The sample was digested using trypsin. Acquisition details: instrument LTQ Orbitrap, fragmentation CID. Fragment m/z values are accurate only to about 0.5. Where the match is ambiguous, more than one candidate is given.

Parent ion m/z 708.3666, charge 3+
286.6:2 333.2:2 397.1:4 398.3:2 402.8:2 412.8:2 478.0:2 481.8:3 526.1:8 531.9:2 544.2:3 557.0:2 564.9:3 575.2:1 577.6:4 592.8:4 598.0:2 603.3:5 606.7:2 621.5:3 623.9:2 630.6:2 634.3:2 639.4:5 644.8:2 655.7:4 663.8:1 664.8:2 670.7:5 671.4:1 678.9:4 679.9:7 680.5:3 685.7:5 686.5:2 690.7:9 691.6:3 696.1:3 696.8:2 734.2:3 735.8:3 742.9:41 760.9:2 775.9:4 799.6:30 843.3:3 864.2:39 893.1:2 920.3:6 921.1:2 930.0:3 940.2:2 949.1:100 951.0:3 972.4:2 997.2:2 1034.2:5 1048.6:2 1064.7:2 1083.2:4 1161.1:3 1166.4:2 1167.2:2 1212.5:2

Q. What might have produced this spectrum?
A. IIGLELGADDYMTKPFSPR
Confidence: very high, 99%

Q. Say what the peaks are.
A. 603.3 y5+ | 678.9 y11++ | 742.9 y13++ | 799.6 y14++ | 864.2 y15++ | 920.3 y16++ | 949.1 y17++ | 397.1 b4+ | 526.1 b5+ | 639.4 b6+

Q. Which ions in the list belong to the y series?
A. y5, y11, y13, y14, y15, y16 and y17.

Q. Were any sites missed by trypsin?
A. No missed sites.